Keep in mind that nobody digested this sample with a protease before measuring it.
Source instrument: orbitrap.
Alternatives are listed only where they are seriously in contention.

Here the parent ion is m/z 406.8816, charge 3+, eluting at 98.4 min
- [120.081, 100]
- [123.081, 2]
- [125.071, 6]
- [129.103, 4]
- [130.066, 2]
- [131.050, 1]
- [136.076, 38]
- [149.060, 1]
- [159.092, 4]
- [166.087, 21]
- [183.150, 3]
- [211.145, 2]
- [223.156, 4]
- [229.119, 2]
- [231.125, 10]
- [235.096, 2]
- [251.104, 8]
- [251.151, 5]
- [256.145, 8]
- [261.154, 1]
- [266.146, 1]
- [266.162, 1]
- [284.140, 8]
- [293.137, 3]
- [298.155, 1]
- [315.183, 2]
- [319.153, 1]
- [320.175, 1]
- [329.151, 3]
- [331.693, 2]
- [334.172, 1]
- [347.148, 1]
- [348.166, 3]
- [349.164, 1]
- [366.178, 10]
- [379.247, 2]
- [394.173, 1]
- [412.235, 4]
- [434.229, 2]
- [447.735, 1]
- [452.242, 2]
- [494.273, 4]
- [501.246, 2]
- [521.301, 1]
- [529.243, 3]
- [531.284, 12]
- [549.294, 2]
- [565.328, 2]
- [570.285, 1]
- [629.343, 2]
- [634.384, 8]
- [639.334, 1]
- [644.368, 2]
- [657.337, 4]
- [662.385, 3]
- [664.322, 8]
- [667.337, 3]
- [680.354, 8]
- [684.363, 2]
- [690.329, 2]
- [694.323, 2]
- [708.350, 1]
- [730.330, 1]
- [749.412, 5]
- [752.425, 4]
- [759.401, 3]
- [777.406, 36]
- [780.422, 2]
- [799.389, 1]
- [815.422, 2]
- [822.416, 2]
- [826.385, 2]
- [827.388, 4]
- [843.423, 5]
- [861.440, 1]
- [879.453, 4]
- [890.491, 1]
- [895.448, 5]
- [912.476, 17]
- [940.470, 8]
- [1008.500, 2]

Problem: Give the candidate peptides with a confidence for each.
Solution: IPWKHIDYF - firm, 99%

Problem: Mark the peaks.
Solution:
ion	m/z
imm. F	120.081
imm. Y	136.076
imm. W	159.092
y1	166.087
a2	183.150
b2	211.145
internal HI-CO	223.156
internal ID	229.119
internal HI	251.151
internal PW-CO	256.145
internal KH	266.162
internal PW	284.140
internal WK	315.183
y2	329.151
b5^2	331.693
internal HID	366.178
internal KHI	379.247
internal PWK	412.235
internal WKH	452.242
internal KHID	494.273
internal HIDY	529.243
internal PWKH	549.294
internal WKHI	565.328
a5	634.384
b5-H2O	644.368
b5	662.385
y5	694.323
internal PWKHID	777.406
y6	822.416
b7	890.491
y7	1008.500

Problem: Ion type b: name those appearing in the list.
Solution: b2, b5 and b7.

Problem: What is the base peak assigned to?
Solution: The peak at m/z 120.081 belongs to imm. F, i.e. the immonium ion of phenylalanine.

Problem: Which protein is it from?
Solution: Unconventional myosin-Id (MYO1D, O94832), residues 428 to 436.